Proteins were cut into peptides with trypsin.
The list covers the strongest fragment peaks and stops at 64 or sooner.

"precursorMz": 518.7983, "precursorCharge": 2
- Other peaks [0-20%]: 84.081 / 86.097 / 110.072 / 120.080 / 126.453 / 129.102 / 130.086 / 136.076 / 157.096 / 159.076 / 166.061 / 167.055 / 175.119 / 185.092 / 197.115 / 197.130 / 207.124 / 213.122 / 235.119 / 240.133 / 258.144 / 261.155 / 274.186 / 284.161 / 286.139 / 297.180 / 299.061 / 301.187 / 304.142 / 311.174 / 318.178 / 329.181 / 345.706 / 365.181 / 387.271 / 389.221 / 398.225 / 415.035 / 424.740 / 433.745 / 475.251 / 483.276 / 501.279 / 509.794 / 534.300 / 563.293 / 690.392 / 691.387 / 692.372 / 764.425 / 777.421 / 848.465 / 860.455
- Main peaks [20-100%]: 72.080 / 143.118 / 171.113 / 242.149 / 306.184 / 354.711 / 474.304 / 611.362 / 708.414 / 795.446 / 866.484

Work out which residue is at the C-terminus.
Arginine [R].

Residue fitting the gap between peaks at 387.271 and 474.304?
The distance between the peaks is 87.033, which fits the residue mass of serine (S), 87.032.

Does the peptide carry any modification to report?
Negative.

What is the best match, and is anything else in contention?
AVASPHSLVR
Chance of being right: 99%

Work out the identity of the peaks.
* 72.08 = V immonium
* 86.10 = L/I immonium
* 110.07 = H immonium
* 143.12 = a2
* 157.10 = internal-SP-CO
* 159.08 = internal-AS
* 171.11 = b2
* 175.12 = y1
* 185.09 = internal-SP
* 207.12 = internal-PH-CO
* 235.12 = internal-PH
* 240.13 = internal-VAS-H2O
* 242.15 = b3
* 258.14 = internal-VAS
* 274.19 = y2
* 297.18 = y5-H2O++
* 301.19 = a4
* 306.18 = y5++
* 311.17 = b4-H2O
* 329.18 = b4
* 345.71 = y6-H2O++
* 354.71 = y6++
* 387.27 = y3
* 389.22 = y7-H2O++
* 398.23 = y7++
* 424.74 = y8-H2O++
* 433.75 = y8++
* 474.30 = y4
* 483.28 = y9++
* 509.79 = parent-H2O++
* 534.30 = internal-PHSLV
* 563.29 = b6
* 611.36 = y5
* 691.39 = y6-NH3
* 708.41 = y6
* 795.45 = y7
* 848.47 = y8-H2O
* 866.48 = y8

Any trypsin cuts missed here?
None present.

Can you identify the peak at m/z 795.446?
The ion y7 gives the peak at m/z 795.446; it corresponds to the last 7 residues (SPHSLVR), charge 1+.